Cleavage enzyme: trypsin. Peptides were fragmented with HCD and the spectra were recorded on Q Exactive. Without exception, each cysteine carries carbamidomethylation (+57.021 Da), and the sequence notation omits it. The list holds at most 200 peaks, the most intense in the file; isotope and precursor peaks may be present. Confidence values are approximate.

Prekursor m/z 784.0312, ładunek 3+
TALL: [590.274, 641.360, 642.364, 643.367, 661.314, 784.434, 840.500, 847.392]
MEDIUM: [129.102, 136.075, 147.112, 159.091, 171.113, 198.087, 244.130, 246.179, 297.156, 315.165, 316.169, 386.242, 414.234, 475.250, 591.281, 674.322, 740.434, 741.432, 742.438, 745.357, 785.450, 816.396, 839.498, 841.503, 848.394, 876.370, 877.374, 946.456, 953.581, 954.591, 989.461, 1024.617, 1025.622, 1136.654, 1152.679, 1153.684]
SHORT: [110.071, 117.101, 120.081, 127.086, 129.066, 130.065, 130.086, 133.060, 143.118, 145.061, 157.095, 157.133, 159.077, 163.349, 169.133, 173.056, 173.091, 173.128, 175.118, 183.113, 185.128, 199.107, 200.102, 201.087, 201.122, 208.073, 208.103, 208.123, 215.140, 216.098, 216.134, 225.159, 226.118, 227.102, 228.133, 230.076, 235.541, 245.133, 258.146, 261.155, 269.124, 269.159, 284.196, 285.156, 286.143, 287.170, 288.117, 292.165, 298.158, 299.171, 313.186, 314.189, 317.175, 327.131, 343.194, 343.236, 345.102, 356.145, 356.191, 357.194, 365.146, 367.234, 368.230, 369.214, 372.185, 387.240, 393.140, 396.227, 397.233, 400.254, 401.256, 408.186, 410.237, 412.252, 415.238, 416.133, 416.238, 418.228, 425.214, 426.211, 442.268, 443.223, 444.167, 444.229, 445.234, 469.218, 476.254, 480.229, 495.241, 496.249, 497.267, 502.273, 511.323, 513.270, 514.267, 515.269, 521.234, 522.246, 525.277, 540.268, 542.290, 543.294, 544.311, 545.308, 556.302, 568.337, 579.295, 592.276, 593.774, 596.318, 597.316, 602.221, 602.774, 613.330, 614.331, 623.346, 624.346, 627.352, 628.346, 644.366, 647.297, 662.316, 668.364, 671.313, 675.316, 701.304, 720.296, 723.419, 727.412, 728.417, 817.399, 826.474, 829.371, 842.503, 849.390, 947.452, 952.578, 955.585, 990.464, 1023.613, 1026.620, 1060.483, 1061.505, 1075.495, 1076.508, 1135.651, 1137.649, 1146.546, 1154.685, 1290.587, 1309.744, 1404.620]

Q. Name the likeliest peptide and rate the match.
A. GGDYKPEEIAGSAEVWAN[Deamidated]GGDVK
Assignment confidence: 0.99

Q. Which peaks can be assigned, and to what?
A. [(129.102, "y1-H2O+"), (130.086, "y1-NH3+"), (136.075, "imm Y"), (147.112, "y1+"), (159.091, "imm W"), (198.087, "internal-AGS-H2O"), (216.098, "internal-AGS"), (230.076, "b3+"), (246.179, "y2+"), (288.117, "internal-SAE"), (343.194, "y3-H2O+"), (345.102, "internal-N[Deamidated]GGD"), (356.145, "internal-PEE"), (365.146, "a4+"), (393.140, "b4+"), (418.228, "y4+"), (475.250, "y5+"), (476.254, "y5+ isotope"), (521.234, "b5+"), (540.268, "internal-PEEIA"), (590.274, "y6+"), (591.281, "y6+ isotope"), (593.774, "b12-H2O++"), (602.774, "b12++"), (661.314, "y7+"), (662.316, "y7+ isotope"), (829.371, "y8-H2O+"), (847.392, "y8+"), (848.394, "y8+ isotope"), (849.390, "y8+ 2nd isotope"), (876.370, "b8+"), (877.374, "b8+ isotope"), (946.456, "y9+"), (947.452, "y9+ isotope"), (989.461, "b9+"), (990.464, "b9+ isotope"), (1060.483, "b10+"), (1075.495, "y10+"), (1076.508, "y10+ isotope"), (1146.546, "y11+"), (1290.587, "y13+"), (1404.620, "b14+")]

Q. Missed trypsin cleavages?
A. No missed sites.

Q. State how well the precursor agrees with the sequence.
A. theoretical_mz=784.0326; error=-1.8 ppm.

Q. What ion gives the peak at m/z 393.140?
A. The peak at m/z 393.140 comes from b4+, that is, the first 4 residues (GGDY), charge 1+.

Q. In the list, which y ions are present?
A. y1, y2, y4, y5, y6, y7, y8, y9, y10, y11 and y13.